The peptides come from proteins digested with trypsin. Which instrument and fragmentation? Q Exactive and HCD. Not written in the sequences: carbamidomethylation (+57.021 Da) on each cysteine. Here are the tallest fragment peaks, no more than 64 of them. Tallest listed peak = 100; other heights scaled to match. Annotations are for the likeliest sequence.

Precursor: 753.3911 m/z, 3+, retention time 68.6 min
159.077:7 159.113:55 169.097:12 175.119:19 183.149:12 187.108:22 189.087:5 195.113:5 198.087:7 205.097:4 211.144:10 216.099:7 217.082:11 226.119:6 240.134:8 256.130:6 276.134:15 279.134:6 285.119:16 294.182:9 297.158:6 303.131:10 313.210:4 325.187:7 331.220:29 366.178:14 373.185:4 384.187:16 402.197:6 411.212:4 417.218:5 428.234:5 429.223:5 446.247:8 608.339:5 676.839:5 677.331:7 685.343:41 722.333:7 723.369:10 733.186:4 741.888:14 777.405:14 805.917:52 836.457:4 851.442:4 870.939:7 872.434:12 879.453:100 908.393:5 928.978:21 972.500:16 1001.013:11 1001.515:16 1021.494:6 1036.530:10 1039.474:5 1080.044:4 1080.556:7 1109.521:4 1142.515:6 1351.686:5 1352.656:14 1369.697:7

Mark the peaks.
y1 175.12
y2 331.22
y3 446.25
y12++ 685.34
y13++ 741.89
y14++ 777.41
y15++ 805.92
y16++ 879.45
y17++ 928.98
y18++ 972.50
y19++ 1001.01
y20++ 1036.53
y21++ 1080.04
b2 187.11
b5 402.20
y2-H2O 313.21
y3-H2O 428.23
y3-NH3 429.22
y10-NH3 1142.52
y12-NH3 1352.66
y12-NH3++ 676.84
y16-NH3++ 870.94
b2-H2O 169.10
b3-H2O 240.13
b4-H2O 297.16
b5-H2O 384.19
a2 159.11
internal SA 159.08
internal LP-CO 183.15
internal SAG-H2O 198.09
internal FG 205.10
internal LP 211.14
internal SAG 216.10
internal FGA 276.13
internal SAGS 303.13
internal PLN 325.19
y19++ M+1 1001.52

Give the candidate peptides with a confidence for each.
- VSAGSVFGALPLNVGEQADDRR (99%)

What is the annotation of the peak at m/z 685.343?
The signal at m/z 685.343 corresponds to y12++, namely the last 12 residues (PLNVGEQADDRR), charge 2+.

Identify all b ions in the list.
b2 and b5.